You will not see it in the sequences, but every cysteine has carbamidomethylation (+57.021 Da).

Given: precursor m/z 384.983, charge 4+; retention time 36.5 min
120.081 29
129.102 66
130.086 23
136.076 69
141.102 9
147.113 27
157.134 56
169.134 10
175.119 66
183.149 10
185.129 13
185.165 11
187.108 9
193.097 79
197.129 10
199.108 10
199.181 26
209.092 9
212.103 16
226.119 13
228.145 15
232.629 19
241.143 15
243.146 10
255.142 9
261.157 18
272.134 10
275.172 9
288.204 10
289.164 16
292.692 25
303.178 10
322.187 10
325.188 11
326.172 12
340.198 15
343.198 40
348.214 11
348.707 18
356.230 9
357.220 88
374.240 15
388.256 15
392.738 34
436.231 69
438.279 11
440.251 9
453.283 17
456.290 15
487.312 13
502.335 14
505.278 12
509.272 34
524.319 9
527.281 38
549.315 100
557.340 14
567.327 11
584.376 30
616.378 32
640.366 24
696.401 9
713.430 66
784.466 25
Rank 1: KVDPSLIAPNKLNK
Confidence in the match: 0.99
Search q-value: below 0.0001
Precursor neutral mass: 1535.903 Da
Order not fixed by the main ion series: K1-D3
Fragment ions: y1-H2O+ 129.102, y1-NH3+ 130.086, y1+ 147.113, y2-H2O+ 243.146, b5-H2O++ 255.142, y2+ 261.157, b3-H2O+ 325.188, b3-NH3+ 326.172, int. PNK 340.198, b3+ 343.198, y6-NH3++ 348.707, y3-H2O+ 356.230, y6++ 357.220, y3+ 374.240, y7++ 392.738, b4+ 440.251, int. PNKL 453.283, y4+ 502.335, b5-H2O+ 509.272, b5+ 527.281, int. PNKLN 567.327, y5+ 616.378, b6+ 640.366, y6-NH3+ 696.401, y6+ 713.430, y7+ 784.466

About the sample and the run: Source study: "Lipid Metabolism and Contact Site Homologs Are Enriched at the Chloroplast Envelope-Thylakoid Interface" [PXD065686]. organism=Lathyrus oleraceus. Experimental condition: material: chloroplast membrane fraction; extract: sucrose gradient membrane fraction, in-gel tryptic digest. Peptides were generated by digestion with trypsin. What were the spectra measured on? Orbitrap Eclipse.